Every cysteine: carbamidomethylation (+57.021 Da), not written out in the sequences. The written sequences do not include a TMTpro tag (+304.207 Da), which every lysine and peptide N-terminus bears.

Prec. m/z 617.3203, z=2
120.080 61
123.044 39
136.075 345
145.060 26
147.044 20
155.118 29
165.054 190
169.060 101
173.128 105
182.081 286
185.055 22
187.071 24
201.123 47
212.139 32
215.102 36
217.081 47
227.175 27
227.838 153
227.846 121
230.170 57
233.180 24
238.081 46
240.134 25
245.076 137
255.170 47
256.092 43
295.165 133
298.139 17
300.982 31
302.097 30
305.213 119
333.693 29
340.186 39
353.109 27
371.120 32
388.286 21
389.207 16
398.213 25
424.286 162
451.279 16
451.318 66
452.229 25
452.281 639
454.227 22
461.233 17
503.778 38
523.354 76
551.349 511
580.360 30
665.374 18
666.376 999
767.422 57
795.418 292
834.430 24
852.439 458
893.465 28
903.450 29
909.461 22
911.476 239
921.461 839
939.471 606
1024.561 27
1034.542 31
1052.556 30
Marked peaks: 182.081 y1; 295.165 y2; 452.281 b1; 551.349 b2; 666.376 b3; 795.418 b4; 852.439 b5; 939.471 b6; 1052.556 b7; 834.430 b5-H2O; 921.461 b6-H2O; 1034.542 b7-H2O; 424.286 a1; 523.354 a2; 767.422 a4; 911.476 a6; 1024.561 a7; 145.060 GS internal; 169.060 EG-H2O internal; 173.128 SL-CO internal; 187.071 EG internal; 201.123 SL internal; 215.102 VD internal; 217.081 DE-CO internal; 245.076 DE internal; 302.097 DEG internal; 120.080 Imm-F; 136.075 Imm-Y; 305.213 intact tag
Candidate sequences: {"FVDEGSLY": "99%"}
Modified residues: only the fixed ones
Matched intensity: 82%
Bond coverage: 7 of 7
From protein: U3 small nucleolar RNA-associated protein 18 homolog (UTP18, Q9Y5J1)
Taxon: Homo sapiens

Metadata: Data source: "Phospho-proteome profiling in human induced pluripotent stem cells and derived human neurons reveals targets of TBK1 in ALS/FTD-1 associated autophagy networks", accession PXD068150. Organism(s): Homo sapiens. Experimental condition: method: TMTpro 18-plex, Orbitrap HCD MS2. The proteins had been digested by trypsin. These are HCD spectra.